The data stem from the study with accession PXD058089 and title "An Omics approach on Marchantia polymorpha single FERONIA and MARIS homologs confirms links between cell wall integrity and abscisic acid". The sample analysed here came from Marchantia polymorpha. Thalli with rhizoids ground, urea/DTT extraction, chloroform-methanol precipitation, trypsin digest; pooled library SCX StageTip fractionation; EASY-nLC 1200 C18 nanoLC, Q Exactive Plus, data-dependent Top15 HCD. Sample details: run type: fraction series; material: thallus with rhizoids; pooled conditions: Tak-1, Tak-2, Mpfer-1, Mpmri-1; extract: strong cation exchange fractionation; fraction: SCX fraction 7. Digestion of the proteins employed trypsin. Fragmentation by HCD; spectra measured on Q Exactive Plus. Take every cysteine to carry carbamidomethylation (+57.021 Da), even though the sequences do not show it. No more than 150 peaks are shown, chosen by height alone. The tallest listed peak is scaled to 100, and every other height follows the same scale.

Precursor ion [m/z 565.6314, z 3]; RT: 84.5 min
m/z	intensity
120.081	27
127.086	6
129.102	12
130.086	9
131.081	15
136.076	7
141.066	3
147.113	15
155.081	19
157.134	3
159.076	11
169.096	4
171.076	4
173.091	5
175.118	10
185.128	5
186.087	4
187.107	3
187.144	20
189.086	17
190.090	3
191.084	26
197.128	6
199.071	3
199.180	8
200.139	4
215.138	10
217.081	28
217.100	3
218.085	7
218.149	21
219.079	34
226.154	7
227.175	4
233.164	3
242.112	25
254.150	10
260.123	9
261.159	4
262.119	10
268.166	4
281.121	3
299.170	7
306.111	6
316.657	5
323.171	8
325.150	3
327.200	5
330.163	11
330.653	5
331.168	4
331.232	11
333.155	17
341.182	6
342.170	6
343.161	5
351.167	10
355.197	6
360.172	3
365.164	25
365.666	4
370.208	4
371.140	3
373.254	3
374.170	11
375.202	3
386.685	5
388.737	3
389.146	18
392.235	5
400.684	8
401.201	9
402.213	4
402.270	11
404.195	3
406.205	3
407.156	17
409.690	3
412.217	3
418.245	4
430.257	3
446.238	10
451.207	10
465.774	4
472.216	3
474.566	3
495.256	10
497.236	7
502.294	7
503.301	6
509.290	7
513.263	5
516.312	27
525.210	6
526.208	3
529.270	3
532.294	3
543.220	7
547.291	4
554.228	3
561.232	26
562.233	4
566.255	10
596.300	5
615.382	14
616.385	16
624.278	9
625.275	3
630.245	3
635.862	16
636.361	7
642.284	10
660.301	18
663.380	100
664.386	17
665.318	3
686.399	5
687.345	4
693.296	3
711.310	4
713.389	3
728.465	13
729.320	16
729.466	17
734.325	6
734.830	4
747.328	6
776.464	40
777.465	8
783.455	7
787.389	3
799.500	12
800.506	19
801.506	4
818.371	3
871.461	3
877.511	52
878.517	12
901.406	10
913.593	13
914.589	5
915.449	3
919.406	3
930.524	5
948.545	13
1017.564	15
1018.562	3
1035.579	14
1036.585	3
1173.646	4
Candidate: M(ox)ASTPGVSATLFNALAK
Reliability: almost certain
PTMs: oxidation on M1
Elemental formula: C74H123N19O24S
Theoretical neutral mass: 1693.8709 Da
Bond coverage: 14 of 16
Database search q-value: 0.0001
Species: Marchantia polymorpha
Order not shown by the fragments: M1-A2, P5-G6
Peaks accounted for: 147.113 y1, 218.149 y2, 331.232 y3, 402.270 y4, 516.312 y5, 663.380 y6, 776.464 y7, 388.737 y7^2, 877.511 y8, 948.545 y9, 1035.579 y10, 219.079 b2, 306.111 b3, 407.156 b4, 561.232 b6, 660.301 b7, 747.328 b8, 818.371 b9, 129.102 y1-18, 130.086 y1-17, 200.139 y2-18, 430.257 y8-18^2, 465.774 y9-18^2, 1017.564 y10-18, 509.290 y10-18^2, 635.862 y13-18^2, 155.081 b2-64, 242.112 b3-64, 343.161 b4-64, 389.146 b4-18, 497.236 b6-64, 543.220 b6-18, 596.300 b7-64, 642.284 b7-18, 729.320 b8-18, 901.406 b10-18, 191.084 a2, 131.081 int. AS-28, 141.066 int. AS-18, 157.134 int. AL-28, 159.076 int. AS, 169.096 int. VS-18, 171.076 int. ST-18, 173.091 int. AT, 185.128 int. AL, 186.087 int. NA, 187.107 int. VS, 187.144 int. TL-28, 189.086 int. ST, 197.128 int. TL-18, 215.138 int. TL, 233.164 int. LF-28, 254.150 int. PGV, 260.123 int. AST, 261.159 int. LF, 262.119 int. FN, 299.170 int. NAL, 333.155 int. FNA, 341.182 int. PGVS, 355.197 int. TPGV, 370.208 int. NALA, 375.202 int. LFN, 412.217 int. PGVSA, 446.238 int. LFNA, 513.263 int. PGVSAT, 120.081 Imm-F, 190.090 int. ST 13C, 562.233 b6 13C, 636.361 y13-18^2 13C, 664.386 y6 13C, 777.465 y7 13C, 878.517 y8 13C, 1018.562 y10-18 13C, 1036.585 y10 13C
Probable second peptide in the scan: SELAILEVVR (2+, m/z 564.84): 175.118 y1, 217.081 b2, 330.163 b3, 373.254 y3, 401.201 b4, 502.294 y4, 615.382 y5, 728.465 y6, 799.500 y7